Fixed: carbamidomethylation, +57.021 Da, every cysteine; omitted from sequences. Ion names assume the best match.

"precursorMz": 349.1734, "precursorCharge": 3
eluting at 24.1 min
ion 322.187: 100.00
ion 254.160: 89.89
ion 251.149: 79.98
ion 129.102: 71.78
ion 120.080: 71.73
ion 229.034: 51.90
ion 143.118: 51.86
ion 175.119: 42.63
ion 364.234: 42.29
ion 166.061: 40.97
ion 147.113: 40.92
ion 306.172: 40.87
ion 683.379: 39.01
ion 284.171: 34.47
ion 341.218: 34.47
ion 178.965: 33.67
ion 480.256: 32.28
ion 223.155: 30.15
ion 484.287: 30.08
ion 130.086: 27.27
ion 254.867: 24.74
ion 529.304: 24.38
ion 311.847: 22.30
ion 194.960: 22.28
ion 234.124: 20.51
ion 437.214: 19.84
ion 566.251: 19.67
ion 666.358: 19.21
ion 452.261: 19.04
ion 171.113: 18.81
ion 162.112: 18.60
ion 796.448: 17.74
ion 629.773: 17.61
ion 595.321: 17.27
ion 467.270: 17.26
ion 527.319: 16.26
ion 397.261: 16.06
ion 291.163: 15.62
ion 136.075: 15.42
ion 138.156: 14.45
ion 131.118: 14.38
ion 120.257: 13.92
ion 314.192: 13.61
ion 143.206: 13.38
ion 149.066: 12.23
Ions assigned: 175.119 [y1], 322.187 [y2], 437.214 [y3], 566.251 [y4], 254.160 [b2], 480.256 [b4], 452.261 [a4], 120.080 [imm. F]
Putative peptide: RPPEEDFR (confidence 0.98)
Mods: none
Bond coverage: 5 of 7
Species: Homo sapiens
Residues the ladder does not order: R1-P2, P3-E4

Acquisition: The origin of the sample is Homo sapiens. Recorded for this sample: material: frontal cortex; clinical group: Alzheimer's disease. Cleavage enzyme: trypsin. These are HCD spectra acquired on Orbitrap Eclipse.